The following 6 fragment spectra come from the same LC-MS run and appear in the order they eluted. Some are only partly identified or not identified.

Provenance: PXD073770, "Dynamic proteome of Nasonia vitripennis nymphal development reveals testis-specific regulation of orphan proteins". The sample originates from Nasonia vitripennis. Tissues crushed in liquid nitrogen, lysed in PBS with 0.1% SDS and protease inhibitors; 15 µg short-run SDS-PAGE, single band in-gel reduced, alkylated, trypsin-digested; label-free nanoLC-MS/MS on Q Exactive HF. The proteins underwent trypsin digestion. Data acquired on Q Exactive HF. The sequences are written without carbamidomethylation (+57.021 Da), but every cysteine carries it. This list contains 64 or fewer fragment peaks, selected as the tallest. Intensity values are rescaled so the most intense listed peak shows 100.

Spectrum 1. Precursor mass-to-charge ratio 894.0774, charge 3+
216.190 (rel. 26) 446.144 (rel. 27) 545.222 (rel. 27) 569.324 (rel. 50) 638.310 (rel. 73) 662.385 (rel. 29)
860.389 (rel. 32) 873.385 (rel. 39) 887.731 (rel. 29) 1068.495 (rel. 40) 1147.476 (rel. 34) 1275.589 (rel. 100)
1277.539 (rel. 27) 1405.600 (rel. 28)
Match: SDENVEKETDEKPEESNDKIESK as its M+1 isotope (60%); alternatively another sequence or form (40%)
Assigned peaks:
216.190 (rel. 26)[?] 446.144 (rel. 27)[b4] 545.222 (rel. 27)[b5] 569.324 (rel. 50)[?] 638.310 (rel. 73)[y11 2+] 662.385 (rel. 29)[?]
860.389 (rel. 32)[?] 873.385 (rel. 39)[?] 887.731 (rel. 29)[precursor-H2O 3+] 1068.495 (rel. 40)[?] 1147.476 (rel. 34)[b10] 1275.589 (rel. 100)[y11]
1277.539 (rel. 27)[?] 1405.600 (rel. 28)[?]

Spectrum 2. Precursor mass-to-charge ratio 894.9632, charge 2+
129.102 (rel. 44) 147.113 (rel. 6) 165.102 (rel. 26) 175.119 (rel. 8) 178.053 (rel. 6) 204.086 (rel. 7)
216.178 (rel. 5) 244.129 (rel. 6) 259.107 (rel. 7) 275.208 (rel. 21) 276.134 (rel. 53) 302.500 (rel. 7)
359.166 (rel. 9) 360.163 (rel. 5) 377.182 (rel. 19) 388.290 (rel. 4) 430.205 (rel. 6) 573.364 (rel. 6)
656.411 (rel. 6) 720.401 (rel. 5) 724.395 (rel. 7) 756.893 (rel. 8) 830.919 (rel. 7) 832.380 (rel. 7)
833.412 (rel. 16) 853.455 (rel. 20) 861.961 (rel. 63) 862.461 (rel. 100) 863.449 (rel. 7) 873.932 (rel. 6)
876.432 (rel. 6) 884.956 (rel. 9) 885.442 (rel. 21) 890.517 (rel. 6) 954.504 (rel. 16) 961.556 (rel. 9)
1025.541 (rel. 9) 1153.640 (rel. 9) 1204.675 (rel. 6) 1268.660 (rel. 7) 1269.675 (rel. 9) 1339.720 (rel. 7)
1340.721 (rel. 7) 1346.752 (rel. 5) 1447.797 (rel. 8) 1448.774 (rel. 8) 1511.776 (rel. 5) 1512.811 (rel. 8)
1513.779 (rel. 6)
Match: FQTAADKASFM(+15.99)GQLKK as its M+2 isotope (99%)
Assigned peaks:
129.102 (rel. 44)[y1-H2O] 147.113 (rel. 6)[y1] 165.102 (rel. 26)[?] 175.119 (rel. 8)[?] 178.053 (rel. 6)[?] 204.086 (rel. 7)[?]
216.178 (rel. 5)[?] 244.129 (rel. 6)[internal-TAA] 259.107 (rel. 7)[b2-NH3] 275.208 (rel. 21)[y2] 276.134 (rel. 53)[b2] 302.500 (rel. 7)[?]
359.166 (rel. 9)[b3-H2O] 360.163 (rel. 5)[?] 377.182 (rel. 19)[b3] 388.290 (rel. 4)[y3] 430.205 (rel. 6)[b4-H2O] 573.364 (rel. 6)[y5]
656.411 (rel. 6)[y6-CH4SO] 720.401 (rel. 5)[y6] 724.395 (rel. 7)[?] 756.893 (rel. 8)[?] 830.919 (rel. 7)[?] 832.380 (rel. 7)[?]
833.412 (rel. 16)[b8] 853.455 (rel. 20)[?] 861.961 (rel. 63)[precursor-CH4SO 2+] 862.461 (rel. 100)[precursor-CH4SO 2+ 13C] 863.449 (rel. 7)[?] 873.932 (rel. 6)[?]
876.432 (rel. 6)[?] 884.956 (rel. 9)[precursor-H2O 2+] 885.442 (rel. 21)[precursor-NH3 2+] 890.517 (rel. 6)[?] 954.504 (rel. 16)[y8] 961.556 (rel. 9)[?]
1025.541 (rel. 9)[y9] 1153.640 (rel. 9)[y10] 1204.675 (rel. 6)[?] 1268.660 (rel. 7)[y11] 1269.675 (rel. 9)[?] 1339.720 (rel. 7)[y12]
1340.721 (rel. 7)[y12 13C] 1346.752 (rel. 5)[?] 1447.797 (rel. 8)[?] 1448.774 (rel. 8)[?] 1511.776 (rel. 5)[y14] 1512.811 (rel. 8)[?]
1513.779 (rel. 6)[?]

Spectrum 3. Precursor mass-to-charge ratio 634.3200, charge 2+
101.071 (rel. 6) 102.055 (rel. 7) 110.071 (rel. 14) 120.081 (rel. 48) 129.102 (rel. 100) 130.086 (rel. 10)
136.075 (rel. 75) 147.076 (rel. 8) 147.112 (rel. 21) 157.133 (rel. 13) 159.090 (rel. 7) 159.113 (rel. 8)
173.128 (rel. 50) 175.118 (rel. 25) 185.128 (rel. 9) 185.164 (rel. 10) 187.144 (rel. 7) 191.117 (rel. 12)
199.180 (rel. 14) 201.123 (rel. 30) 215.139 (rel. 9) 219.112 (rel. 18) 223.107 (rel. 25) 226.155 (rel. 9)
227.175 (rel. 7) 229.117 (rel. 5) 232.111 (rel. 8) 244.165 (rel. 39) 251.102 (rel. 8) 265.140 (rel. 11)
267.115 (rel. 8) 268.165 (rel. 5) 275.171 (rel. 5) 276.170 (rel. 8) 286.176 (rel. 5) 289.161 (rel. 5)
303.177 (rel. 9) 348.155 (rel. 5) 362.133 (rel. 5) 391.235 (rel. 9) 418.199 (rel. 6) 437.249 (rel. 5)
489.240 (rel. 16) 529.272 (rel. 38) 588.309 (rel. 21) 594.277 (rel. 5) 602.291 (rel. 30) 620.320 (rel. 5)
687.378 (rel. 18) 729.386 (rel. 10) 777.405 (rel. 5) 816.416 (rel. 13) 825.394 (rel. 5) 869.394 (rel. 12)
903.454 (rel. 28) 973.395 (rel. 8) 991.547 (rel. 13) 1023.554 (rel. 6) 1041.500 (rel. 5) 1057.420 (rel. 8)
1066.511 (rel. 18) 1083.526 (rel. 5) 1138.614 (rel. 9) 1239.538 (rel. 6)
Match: SLYSEVVANER as its M+1 isotope (99%)
Assigned peaks:
101.071 (rel. 6)[?] 102.055 (rel. 7)[immonium E] 110.071 (rel. 14)[?] 120.081 (rel. 48)[?] 129.102 (rel. 100)[?] 130.086 (rel. 10)[?]
136.075 (rel. 75)[immonium Y] 147.076 (rel. 8)[?] 147.112 (rel. 21)[?] 157.133 (rel. 13)[?] 159.090 (rel. 7)[?] 159.113 (rel. 8)[?]
173.128 (rel. 50)[a2] 175.118 (rel. 25)[y1] 185.128 (rel. 9)[?] 185.164 (rel. 10)[?] 187.144 (rel. 7)[?] 191.117 (rel. 12)[?]
199.180 (rel. 14)[?] 201.123 (rel. 30)[b2] 215.139 (rel. 9)[?] 219.112 (rel. 18)[?] 223.107 (rel. 25)[?] 226.155 (rel. 9)[?]
227.175 (rel. 7)[?] 229.117 (rel. 5)[?] 232.111 (rel. 8)[?] 244.165 (rel. 39)[?] 251.102 (rel. 8)[?] 265.140 (rel. 11)[?]
267.115 (rel. 8)[?] 268.165 (rel. 5)[?] 275.171 (rel. 5)[?] 276.170 (rel. 8)[?] 286.176 (rel. 5)[?] 289.161 (rel. 5)[?]
303.177 (rel. 9)[?] 348.155 (rel. 5)[?] 362.133 (rel. 5)[?] 391.235 (rel. 9)[?] 418.199 (rel. 6)[y3] 437.249 (rel. 5)[?]
489.240 (rel. 16)[y4] 529.272 (rel. 38)[?] 588.309 (rel. 21)[y5] 594.277 (rel. 5)[?] 602.291 (rel. 30)[?] 620.320 (rel. 5)[?]
687.378 (rel. 18)[y6] 729.386 (rel. 10)[?] 777.405 (rel. 5)[?] 816.416 (rel. 13)[y7] 825.394 (rel. 5)[?] 869.394 (rel. 12)[?]
903.454 (rel. 28)[y8] 973.395 (rel. 8)[?] 991.547 (rel. 13)[?] 1023.554 (rel. 6)[?] 1041.500 (rel. 5)[?] 1057.420 (rel. 8)[?]
1066.511 (rel. 18)[y9] 1083.526 (rel. 5)[?] 1138.614 (rel. 9)[?] 1239.538 (rel. 6)[?]

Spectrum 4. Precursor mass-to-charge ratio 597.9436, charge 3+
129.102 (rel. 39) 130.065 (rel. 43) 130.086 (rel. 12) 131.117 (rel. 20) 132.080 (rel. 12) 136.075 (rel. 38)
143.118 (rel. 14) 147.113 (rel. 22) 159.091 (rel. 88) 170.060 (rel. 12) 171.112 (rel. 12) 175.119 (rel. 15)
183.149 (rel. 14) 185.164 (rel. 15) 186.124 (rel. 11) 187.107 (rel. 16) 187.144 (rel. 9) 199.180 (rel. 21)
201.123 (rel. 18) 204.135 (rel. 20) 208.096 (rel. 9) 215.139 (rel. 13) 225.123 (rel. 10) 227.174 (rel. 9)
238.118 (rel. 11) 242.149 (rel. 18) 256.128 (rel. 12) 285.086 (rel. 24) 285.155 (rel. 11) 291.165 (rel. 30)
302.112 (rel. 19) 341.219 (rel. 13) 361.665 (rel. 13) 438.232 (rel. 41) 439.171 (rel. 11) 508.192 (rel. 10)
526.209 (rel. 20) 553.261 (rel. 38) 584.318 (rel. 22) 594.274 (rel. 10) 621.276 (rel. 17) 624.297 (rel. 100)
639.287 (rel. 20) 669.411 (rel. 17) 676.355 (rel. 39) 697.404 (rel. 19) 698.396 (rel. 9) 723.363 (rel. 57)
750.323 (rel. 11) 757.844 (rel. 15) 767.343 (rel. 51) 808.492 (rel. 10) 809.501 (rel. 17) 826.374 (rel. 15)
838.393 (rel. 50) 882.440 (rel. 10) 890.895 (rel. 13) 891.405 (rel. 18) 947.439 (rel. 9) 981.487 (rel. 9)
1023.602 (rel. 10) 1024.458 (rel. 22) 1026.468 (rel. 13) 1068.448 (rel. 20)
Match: WDHSIQWDVADFSGK as its M+1 isotope (99%)
Assigned peaks:
129.102 (rel. 39)[y1-H2O] 130.065 (rel. 43)[?] 130.086 (rel. 12)[y1-NH3] 131.117 (rel. 20)[?] 132.080 (rel. 12)[?] 136.075 (rel. 38)[?]
143.118 (rel. 14)[internal-VA-CO] 147.113 (rel. 22)[y1] 159.091 (rel. 88)[immonium W] 170.060 (rel. 12)[?] 171.112 (rel. 12)[internal-VA] 175.119 (rel. 15)[?]
183.149 (rel. 14)[?] 185.164 (rel. 15)[?] 186.124 (rel. 11)[y2-H2O] 187.107 (rel. 16)[y2-NH3] 187.144 (rel. 9)[?] 199.180 (rel. 21)[?]
201.123 (rel. 18)[internal-SI] 204.135 (rel. 20)[y2] 208.096 (rel. 9)[?] 215.139 (rel. 13)[?] 225.123 (rel. 10)[?] 227.174 (rel. 9)[?]
238.118 (rel. 11)[?] 242.149 (rel. 18)[internal-IQ] 256.128 (rel. 12)[?] 285.086 (rel. 24)[?] 285.155 (rel. 11)[?] 291.165 (rel. 30)[y3]
302.112 (rel. 19)[b2] 341.219 (rel. 13)[?] 361.665 (rel. 13)[?] 438.232 (rel. 41)[y4] 439.171 (rel. 11)[b3] 508.192 (rel. 10)[b4-H2O]
526.209 (rel. 20)[b4] 553.261 (rel. 38)[y5] 584.318 (rel. 22)[?] 594.274 (rel. 10)[?] 621.276 (rel. 17)[b5-H2O] 624.297 (rel. 100)[y6]
639.287 (rel. 20)[b5] 669.411 (rel. 17)[?] 676.355 (rel. 39)[?] 697.404 (rel. 19)[?] 698.396 (rel. 9)[?] 723.363 (rel. 57)[y7]
750.323 (rel. 11)[b6-NH3] 757.844 (rel. 15)[?] 767.343 (rel. 51)[b6] 808.492 (rel. 10)[?] 809.501 (rel. 17)[?] 826.374 (rel. 15)[?]
838.393 (rel. 50)[y8] 882.440 (rel. 10)[?] 890.895 (rel. 13)[?] 891.405 (rel. 18)[?] 947.439 (rel. 9)[?] 981.487 (rel. 9)[?]
1023.602 (rel. 10)[?] 1024.458 (rel. 22)[y9] 1026.468 (rel. 13)[?] 1068.448 (rel. 20)[b8]

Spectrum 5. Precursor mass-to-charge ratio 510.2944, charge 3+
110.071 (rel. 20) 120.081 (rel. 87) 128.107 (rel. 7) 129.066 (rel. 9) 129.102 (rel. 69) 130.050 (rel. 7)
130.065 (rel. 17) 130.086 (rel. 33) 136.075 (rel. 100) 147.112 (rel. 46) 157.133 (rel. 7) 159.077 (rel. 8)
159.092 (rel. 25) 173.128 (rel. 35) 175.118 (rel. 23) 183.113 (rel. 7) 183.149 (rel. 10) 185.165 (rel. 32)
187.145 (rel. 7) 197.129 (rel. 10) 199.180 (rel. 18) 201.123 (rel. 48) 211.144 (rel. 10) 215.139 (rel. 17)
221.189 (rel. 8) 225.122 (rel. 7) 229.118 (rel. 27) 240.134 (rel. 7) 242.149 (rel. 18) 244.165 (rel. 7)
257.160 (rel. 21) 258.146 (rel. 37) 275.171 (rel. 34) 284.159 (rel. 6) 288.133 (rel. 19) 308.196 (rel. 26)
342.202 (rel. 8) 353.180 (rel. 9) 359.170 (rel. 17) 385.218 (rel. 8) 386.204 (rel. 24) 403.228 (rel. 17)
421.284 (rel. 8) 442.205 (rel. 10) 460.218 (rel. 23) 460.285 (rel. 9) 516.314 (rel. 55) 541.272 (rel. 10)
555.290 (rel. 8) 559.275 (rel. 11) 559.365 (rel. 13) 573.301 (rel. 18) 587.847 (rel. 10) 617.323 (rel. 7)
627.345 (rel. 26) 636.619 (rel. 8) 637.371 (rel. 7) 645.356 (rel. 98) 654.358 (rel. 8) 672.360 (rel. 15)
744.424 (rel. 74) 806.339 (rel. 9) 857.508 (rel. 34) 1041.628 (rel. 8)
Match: QKQRLQETIQQK as its M+1 isotope (98%)
Assigned peaks:
110.071 (rel. 20)[?] 120.081 (rel. 87)[b2-H2O 2+] 128.107 (rel. 7)[?] 129.066 (rel. 9)[?] 129.102 (rel. 69)[y1-H2O] 130.050 (rel. 7)[?]
130.065 (rel. 17)[?] 130.086 (rel. 33)[y1-NH3] 136.075 (rel. 100)[?] 147.112 (rel. 46)[y1] 157.133 (rel. 7)[?] 159.077 (rel. 8)[?]
159.092 (rel. 25)[?] 173.128 (rel. 35)[?] 175.118 (rel. 23)[?] 183.113 (rel. 7)[?] 183.149 (rel. 10)[?] 185.165 (rel. 32)[?]
187.145 (rel. 7)[?] 197.129 (rel. 10)[?] 199.180 (rel. 18)[?] 201.123 (rel. 48)[?] 211.144 (rel. 10)[?] 215.139 (rel. 17)[?]
221.189 (rel. 8)[?] 225.122 (rel. 7)[?] 229.118 (rel. 27)[?] 240.134 (rel. 7)[b2-NH3] 242.149 (rel. 18)[?] 244.165 (rel. 7)[?]
257.160 (rel. 21)[b2] 258.146 (rel. 37)[y2-NH3] 275.171 (rel. 34)[y2] 284.159 (rel. 6)[?] 288.133 (rel. 19)[?] 308.196 (rel. 26)[?]
342.202 (rel. 8)[?] 353.180 (rel. 9)[?] 359.170 (rel. 17)[?] 385.218 (rel. 8)[b3] 386.204 (rel. 24)[y3-NH3] 403.228 (rel. 17)[y3]
421.284 (rel. 8)[?] 442.205 (rel. 10)[?] 460.218 (rel. 23)[?] 460.285 (rel. 9)[?] 516.314 (rel. 55)[y4] 541.272 (rel. 10)[?]
555.290 (rel. 8)[?] 559.275 (rel. 11)[?] 559.365 (rel. 13)[?] 573.301 (rel. 18)[?] 587.847 (rel. 10)[?] 617.323 (rel. 7)[?]
627.345 (rel. 26)[b10 2+] 636.619 (rel. 8)[?] 637.371 (rel. 7)[b5-NH3] 645.356 (rel. 98)[?] 654.358 (rel. 8)[?] 672.360 (rel. 15)[?]
744.424 (rel. 74)[?] 806.339 (rel. 9)[?] 857.508 (rel. 34)[?] 1041.628 (rel. 8)[?]

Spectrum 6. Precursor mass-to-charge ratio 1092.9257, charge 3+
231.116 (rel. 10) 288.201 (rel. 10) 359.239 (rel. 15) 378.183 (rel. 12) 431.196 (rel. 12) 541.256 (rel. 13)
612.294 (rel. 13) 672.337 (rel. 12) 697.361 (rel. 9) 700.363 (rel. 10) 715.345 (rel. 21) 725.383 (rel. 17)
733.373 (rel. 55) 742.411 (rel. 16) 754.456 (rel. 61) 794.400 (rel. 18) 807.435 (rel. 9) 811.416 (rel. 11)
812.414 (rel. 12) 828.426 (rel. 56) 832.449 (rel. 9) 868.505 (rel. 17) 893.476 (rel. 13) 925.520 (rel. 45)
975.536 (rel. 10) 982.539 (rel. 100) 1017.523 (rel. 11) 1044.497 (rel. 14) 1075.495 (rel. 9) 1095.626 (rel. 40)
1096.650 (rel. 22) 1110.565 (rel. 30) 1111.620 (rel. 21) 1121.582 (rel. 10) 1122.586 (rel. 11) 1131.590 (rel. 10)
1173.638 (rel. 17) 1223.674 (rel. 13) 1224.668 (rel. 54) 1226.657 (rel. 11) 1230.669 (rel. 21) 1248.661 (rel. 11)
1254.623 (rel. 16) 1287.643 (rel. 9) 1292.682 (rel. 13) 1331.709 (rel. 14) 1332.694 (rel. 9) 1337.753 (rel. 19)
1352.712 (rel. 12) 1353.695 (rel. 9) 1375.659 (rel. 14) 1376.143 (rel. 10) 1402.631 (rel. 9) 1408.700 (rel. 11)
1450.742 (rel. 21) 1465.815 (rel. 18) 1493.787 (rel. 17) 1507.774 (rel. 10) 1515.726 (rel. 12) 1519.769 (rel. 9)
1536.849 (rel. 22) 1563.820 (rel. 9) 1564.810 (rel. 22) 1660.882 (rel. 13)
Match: TFIDRIEAGQVGINVPIPVPLPM(+15.99)FSFTGNK as its M+3 isotope (90%)
Assigned peaks:
231.116 (rel. 10)[b2-H2O] 288.201 (rel. 10)[?] 359.239 (rel. 15)[?] 378.183 (rel. 12)[?] 431.196 (rel. 12)[?] 541.256 (rel. 13)[?]
612.294 (rel. 13)[?] 672.337 (rel. 12)[?] 697.361 (rel. 9)[?] 700.363 (rel. 10)[?] 715.345 (rel. 21)[?] 725.383 (rel. 17)[?]
733.373 (rel. 55)[?] 742.411 (rel. 16)[?] 754.456 (rel. 61)[?] 794.400 (rel. 18)[?] 807.435 (rel. 9)[b15 2+] 811.416 (rel. 11)[?]
812.414 (rel. 12)[?] 828.426 (rel. 56)[?] 832.449 (rel. 9)[?] 868.505 (rel. 17)[?] 893.476 (rel. 13)[?] 925.520 (rel. 45)[?]
975.536 (rel. 10)[?] 982.539 (rel. 100)[?] 1017.523 (rel. 11)[?] 1044.497 (rel. 14)[y9] 1075.495 (rel. 9)[?] 1095.626 (rel. 40)[?]
1096.650 (rel. 22)[?] 1110.565 (rel. 30)[?] 1111.620 (rel. 21)[?] 1121.582 (rel. 10)[?] 1122.586 (rel. 11)[?] 1131.590 (rel. 10)[b10]
1173.638 (rel. 17)[?] 1223.674 (rel. 13)[?] 1224.668 (rel. 54)[?] 1226.657 (rel. 11)[?] 1230.669 (rel. 21)[b11] 1248.661 (rel. 11)[?]
1254.623 (rel. 16)[y11] 1287.643 (rel. 9)[?] 1292.682 (rel. 13)[?] 1331.709 (rel. 14)[?] 1332.694 (rel. 9)[?] 1337.753 (rel. 19)[?]
1352.712 (rel. 12)[?] 1353.695 (rel. 9)[y12] 1375.659 (rel. 14)[?] 1376.143 (rel. 10)[?] 1402.631 (rel. 9)[?] 1408.700 (rel. 11)[?]
1450.742 (rel. 21)[y13] 1465.815 (rel. 18)[?] 1493.787 (rel. 17)[?] 1507.774 (rel. 10)[?] 1515.726 (rel. 12)[?] 1519.769 (rel. 9)[?]
1536.849 (rel. 22)[?] 1563.820 (rel. 9)[y14] 1564.810 (rel. 22)[?] 1660.882 (rel. 13)[y15]